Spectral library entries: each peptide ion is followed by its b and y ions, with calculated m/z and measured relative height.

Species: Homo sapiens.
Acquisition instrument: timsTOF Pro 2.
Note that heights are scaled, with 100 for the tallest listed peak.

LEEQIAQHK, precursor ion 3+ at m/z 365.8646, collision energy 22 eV
```text
(284.172,22) = y2,
(372.177,24) = b3,
(412.230,30) = y3,
(427.230,33) = y7²⁺,
(483.267,100) = y4,
(491.751,37) = y8²⁺,
(500.235,29) = b4,
(596.352,48) = y5,
(613.319,9) = b5,
(724.410,13) = y6,
(853.453,19) = y7
```

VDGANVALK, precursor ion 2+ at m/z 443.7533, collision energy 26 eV
```text
(215.103,17) = b2,
(260.197,25) = y2,
(272.124,17) = b3,
(331.234,17) = y3,
(343.161,5) = b4,
(430.302,12) = y4,
(457.204,15) = b5,
(544.345,68) = y5,
(615.382,25) = y6,
(627.310,2) = b7,
(672.404,53) = y7,
(787.431,100) = y8
```

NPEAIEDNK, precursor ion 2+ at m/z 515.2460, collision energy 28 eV
```text
(261.156,44) = y2,
(341.146,39) = b3,
(376.183,28) = y3,
(412.183,59) = b4,
(505.225,63) = y4,
(525.267,40) = b5,
(618.309,100) = y5,
(654.309,42) = b6,
(689.346,46) = y6,
(769.336,32) = b7,
(818.389,54) = y7,
(883.379,32) = b8,
(915.442,28) = y8
```

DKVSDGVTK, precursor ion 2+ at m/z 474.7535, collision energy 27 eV
```text
(244.129,6) = b2,
(248.160,13) = y2,
(343.198,6) = b3,
(347.229,7) = y3,
(404.250,12) = y4,
(430.230,4) = b4,
(519.277,7) = y5,
(545.257,15) = b5,
(602.278,12) = b6,
(606.309,100) = y6,
(701.346,14) = b7,
(705.378,98) = y7,
(802.394,2) = b8
```

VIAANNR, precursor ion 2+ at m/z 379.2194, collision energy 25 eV
```text
(213.160,7) = b2,
(289.162,8) = y2,
(403.205,5) = y3,
(469.277,3) = b5,
(474.242,13) = y4,
(545.279,100) = y5,
(583.320,10) = b6,
(658.363,37) = y6
```

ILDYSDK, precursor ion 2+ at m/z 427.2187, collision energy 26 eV
```text
(262.140,20) = y2,
(342.202,18) = b3,
(349.172,16) = y3,
(512.235,12) = y4,
(627.262,100) = y5,
(740.346,90) = y6
```

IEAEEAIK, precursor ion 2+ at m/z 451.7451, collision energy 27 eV
```text
(243.134,12) = b2,
(260.197,15) = y2,
(314.171,17) = b3,
(331.234,7) = y3,
(443.214,9) = b4,
(460.277,10) = y4,
(572.256,6) = b5,
(589.319,17) = y5,
(643.293,12) = b6,
(660.356,100) = y6,
(789.399,98) = y7
```

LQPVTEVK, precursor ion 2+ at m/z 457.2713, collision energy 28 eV
```text
(476.271,28) = y4,
(575.340,10) = y5,
(668.361,11) = b6,
(672.393,100) = y6,
(800.451,4) = y7
```